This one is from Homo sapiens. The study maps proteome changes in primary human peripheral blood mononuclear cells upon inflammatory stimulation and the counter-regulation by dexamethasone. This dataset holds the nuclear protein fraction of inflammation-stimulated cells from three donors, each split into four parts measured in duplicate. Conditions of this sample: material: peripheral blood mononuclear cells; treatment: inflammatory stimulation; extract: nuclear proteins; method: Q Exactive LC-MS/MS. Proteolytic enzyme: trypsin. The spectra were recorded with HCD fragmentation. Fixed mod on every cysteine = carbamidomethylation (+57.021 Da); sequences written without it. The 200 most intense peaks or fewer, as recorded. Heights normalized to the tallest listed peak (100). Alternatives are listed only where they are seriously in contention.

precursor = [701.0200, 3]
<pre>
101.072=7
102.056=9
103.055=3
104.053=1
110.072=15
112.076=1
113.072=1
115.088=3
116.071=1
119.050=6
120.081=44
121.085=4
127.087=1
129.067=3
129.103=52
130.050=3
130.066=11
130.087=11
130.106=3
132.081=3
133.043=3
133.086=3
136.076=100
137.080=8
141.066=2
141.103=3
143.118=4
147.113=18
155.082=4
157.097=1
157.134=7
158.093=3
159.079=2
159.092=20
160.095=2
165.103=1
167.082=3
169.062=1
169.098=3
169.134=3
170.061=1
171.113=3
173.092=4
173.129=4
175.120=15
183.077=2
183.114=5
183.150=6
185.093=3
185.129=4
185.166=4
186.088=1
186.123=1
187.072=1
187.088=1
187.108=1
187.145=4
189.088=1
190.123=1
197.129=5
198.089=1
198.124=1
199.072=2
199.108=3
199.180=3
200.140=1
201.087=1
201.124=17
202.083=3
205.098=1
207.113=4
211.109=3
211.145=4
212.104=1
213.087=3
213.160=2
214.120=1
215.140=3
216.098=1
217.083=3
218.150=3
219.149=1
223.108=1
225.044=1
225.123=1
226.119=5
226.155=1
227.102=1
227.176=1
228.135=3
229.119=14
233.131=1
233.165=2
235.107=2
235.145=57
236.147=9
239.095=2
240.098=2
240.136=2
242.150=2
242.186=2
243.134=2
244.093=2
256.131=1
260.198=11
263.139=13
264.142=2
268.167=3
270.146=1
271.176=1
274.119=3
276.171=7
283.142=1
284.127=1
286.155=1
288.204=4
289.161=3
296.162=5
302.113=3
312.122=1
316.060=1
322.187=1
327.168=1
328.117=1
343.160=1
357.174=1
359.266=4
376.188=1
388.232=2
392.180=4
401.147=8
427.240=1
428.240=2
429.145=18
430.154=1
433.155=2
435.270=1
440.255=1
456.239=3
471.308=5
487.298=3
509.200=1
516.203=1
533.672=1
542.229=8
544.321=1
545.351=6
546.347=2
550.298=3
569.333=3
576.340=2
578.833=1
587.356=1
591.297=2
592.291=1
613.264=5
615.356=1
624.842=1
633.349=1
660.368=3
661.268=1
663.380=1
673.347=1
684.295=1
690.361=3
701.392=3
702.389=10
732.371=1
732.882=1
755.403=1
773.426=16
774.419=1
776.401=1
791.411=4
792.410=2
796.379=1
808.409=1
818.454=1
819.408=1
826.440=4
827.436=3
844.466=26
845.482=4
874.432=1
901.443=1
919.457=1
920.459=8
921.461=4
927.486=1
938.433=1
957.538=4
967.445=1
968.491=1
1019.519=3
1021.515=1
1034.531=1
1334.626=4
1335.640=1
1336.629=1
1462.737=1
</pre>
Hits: {"YVEVFKSNNVEMDWVLK isolated at M+1": "fairly confident"}
PTMs: none | Elemental formula: C97H146N22O28S | Calculated monoisotopic mass: 2099.0398 Da | Protein match: Heterogeneous nuclear ribonucleoprotein H (HNRNPH1, P31943) | Species: Homo sapiens
Ions assigned: imm E = 102.056 | imm M = 104.053 | imm F = 120.081 | imm F 13C = 121.085 | y1-H2O = 129.103 | y1-NH3 = 130.087 | imm Y = 136.076 | imm Y 13C = 137.080 | y1 = 147.113 | imm W = 159.092 | imm W 13C = 160.095 | internal-VL-CO = 185.166 | internal-NV-CO = 186.123 | internal-VE-CO = 201.124 | internal-SN = 202.083 | internal-VE-H2O = 211.109 | internal-VL = 213.160 | internal-NV = 214.120 | internal-VE = 229.119 | a2 = 235.145 | a2 13C = 236.147 | y2-H2O = 242.186 | y2 = 260.198 | b2 = 263.139 | b2 13C = 264.142 | internal-DW-CO = 274.119 | internal-FK = 276.171 | internal-WV = 286.155 | internal-DW = 302.113 | internal-NVE = 343.160 | y3 = 359.266 | internal-EVF = 376.188 | b3 = 392.180 | internal-MDW = 433.155 | y4 = 545.351 | y5 = 660.368 | y6 = 791.411 | y6 13C = 792.410 | y15²⁺ = 919.457 | y7 = 920.459 | y7 13C = 921.461 | y8 = 1019.519 | y11 = 1334.626 | y11 13C = 1335.640 | y12 = 1462.737